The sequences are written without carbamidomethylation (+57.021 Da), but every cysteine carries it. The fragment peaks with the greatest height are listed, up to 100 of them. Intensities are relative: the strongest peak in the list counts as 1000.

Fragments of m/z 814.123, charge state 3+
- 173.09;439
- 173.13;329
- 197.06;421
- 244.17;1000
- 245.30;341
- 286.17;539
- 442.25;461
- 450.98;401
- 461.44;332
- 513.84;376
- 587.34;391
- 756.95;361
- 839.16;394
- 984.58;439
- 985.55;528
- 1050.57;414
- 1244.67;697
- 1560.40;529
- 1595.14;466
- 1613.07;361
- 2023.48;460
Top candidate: TALLDAAGVASLLSTAEAVVTEIPK - 0.90
PTMs: none
Elemental formula: C108H186N26O37
Backbone bonds with an ion: 6 of 24
Neutral mass: 2439.347 Da
Peak identities:
| m/z | ion |
|---|---|
| 244.17 | y_2 |
| 587.34 | y_5 |
| 985.55 | y_9 |
| 1244.67 | y_12 |
| 173.09 | b_2 |
| 286.17 | b_3 |

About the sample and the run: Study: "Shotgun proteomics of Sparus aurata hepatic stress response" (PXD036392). Sample source (organism): Sparus aurata. Recorded for this sample: material: liver; trial: net handling; time: 45 days. Digestion protease: trypsin. Instrument | Q Exactive.